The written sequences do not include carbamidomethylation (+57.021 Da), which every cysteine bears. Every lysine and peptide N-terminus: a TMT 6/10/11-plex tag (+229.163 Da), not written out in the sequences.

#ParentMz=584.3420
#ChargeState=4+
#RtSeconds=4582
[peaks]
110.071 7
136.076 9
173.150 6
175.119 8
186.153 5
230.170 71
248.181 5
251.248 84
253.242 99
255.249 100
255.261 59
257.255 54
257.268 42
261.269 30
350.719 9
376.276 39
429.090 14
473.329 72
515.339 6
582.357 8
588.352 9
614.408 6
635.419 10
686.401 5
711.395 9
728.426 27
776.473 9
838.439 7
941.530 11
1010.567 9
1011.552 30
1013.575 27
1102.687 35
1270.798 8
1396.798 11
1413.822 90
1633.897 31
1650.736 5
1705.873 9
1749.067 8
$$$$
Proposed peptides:
1. RAAAEVNKDYGLDPK (confidence 99%)
Modifications: only the fixed ones
Monoisotopic mass: 2333.3312 Da
Precursor error: +3.3 ppm
Matched intensity: 36%
Bond coverage: 7 of 14
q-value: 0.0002
Residues whose order the peaks leave open: R1-E5, V6-N7, K8-D9, Y10-G11
Ions assigned: 136.076 Imm-Y, 230.170 cleaved tag, 376.276 y1, 473.329 y2, 582.357 b4-NH3, 588.352 y3, 686.401 internal VNKD, 711.395 b5-NH3, 728.426 b5, 941.530 b7, 1396.798 b9-NH3, 1413.822 b9, 1633.897 b11

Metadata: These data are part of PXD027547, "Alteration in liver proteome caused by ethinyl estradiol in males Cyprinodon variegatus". Biological source: Cyprinodon variegatus. Recorded for this sample: run type: fraction series; material: liver; sex: male; TMT mix: 5 ethinyl estradiol 100 ng/L pools and 5 solvent control (DMSO) pools; time: 7 days exposure. The enzyme used for digestion was trypsin. Instrument = LTQ Orbitrap Elite.